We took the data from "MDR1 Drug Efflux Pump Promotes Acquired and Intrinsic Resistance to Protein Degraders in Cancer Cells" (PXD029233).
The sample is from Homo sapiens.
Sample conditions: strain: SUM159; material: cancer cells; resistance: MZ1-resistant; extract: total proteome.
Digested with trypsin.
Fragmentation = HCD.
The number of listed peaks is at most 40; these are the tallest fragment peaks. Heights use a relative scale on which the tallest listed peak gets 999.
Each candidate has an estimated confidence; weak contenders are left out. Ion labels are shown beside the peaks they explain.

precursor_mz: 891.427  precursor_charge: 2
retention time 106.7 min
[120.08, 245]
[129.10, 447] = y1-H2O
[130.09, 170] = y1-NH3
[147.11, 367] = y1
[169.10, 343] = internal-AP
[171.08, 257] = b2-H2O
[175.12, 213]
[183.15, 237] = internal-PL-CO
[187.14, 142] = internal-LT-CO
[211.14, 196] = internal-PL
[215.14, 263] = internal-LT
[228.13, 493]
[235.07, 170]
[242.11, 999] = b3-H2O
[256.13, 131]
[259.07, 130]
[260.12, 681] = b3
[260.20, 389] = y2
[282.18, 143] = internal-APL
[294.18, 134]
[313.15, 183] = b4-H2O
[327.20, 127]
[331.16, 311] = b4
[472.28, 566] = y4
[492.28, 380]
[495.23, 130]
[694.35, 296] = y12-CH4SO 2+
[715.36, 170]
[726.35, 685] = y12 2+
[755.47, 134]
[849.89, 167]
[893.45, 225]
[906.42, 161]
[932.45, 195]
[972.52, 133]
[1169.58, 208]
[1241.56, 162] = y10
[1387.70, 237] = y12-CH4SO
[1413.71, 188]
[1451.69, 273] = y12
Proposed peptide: STAAPLTM[Oxidation]TM[Oxidation]C[Carbamidomethyl]LPDLK
Certainty: 90%
Chemical formula: C74H128N18O26S3 | Calculated monoisotopic mass: 1780.8409 Da | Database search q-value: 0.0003 | Protein: GDP-fucose protein O-fucosyltransferase 1 (POFUT1, Q9H488) | Species: Homo sapiens | Measured neutral mass: 1780.839 Da